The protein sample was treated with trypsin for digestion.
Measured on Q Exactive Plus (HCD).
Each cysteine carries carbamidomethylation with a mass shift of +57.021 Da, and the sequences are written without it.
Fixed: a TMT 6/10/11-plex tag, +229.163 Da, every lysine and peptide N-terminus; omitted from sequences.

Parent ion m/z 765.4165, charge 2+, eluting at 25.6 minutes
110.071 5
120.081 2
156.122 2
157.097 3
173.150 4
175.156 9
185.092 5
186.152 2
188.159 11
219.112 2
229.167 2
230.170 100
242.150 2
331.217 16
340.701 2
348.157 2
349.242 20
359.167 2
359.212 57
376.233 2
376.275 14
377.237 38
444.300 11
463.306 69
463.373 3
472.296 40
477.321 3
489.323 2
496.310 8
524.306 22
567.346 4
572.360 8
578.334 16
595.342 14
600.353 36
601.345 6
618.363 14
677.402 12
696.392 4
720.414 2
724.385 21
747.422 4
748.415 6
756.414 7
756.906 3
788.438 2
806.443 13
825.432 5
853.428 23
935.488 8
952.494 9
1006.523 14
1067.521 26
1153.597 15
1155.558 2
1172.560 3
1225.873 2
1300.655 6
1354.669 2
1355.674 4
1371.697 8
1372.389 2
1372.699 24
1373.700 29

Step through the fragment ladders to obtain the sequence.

A precursor at m/z 765.4165 with charge 2+ means a neutral mass of 1528.818 Da.

y series read C-terminus first; origin at water plus a proton (19.018):
y1 376.275: +357.257 = K(+229.16)
y2 463.306: +87.031 = S
y3 578.334: +115.028 = D
y4 677.402: +99.068 = V
y5 806.443: +129.041 = E
y6 935.488: +129.045 = E
y7 1006.523: +71.035 = A
y8 1153.597: +147.074 = F
Taking the last y ion from MH+ leaves 376.23 = F with the terminal +229.16

With a proton (1.007) as the starting point, the b ladder from the N-terminus reads:
b1 377.237: +376.230 = F with the terminal +229.16
b2 524.306: +147.069 = F
b3 595.342: +71.036 = A
b4 724.385: +129.043 = E
b5 853.428: +129.043 = E
b6 952.494: +99.066 = V
b7 1067.521: +115.027 = D
How far from the last b ion to MH+ minus water? 444.29 = possibly K(+229.16) + S (order not shown)

The match is the peptide FFAEEVDSK. Its calculated mass is 1528.818 Da.

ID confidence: 0.99
Interpreted peaks:
376.275 y1
463.306 y2
578.334 y3
677.402 y4
806.443 y5
935.488 y6
1006.523 y7
1153.597 y8
377.237 b1
524.306 b2
595.342 b3
724.385 b4
853.428 b5
952.494 b6
1067.521 b7
788.438 y5-H2O
349.242 a1
496.310 a2
567.346 a3
696.392 a4
825.432 a5
756.414 precursor-H2O(2+)
756.906 precursor-NH3(2+)
219.112 int. FA
348.157 int. FAE
120.081 Imm-F
230.170 cleaved tag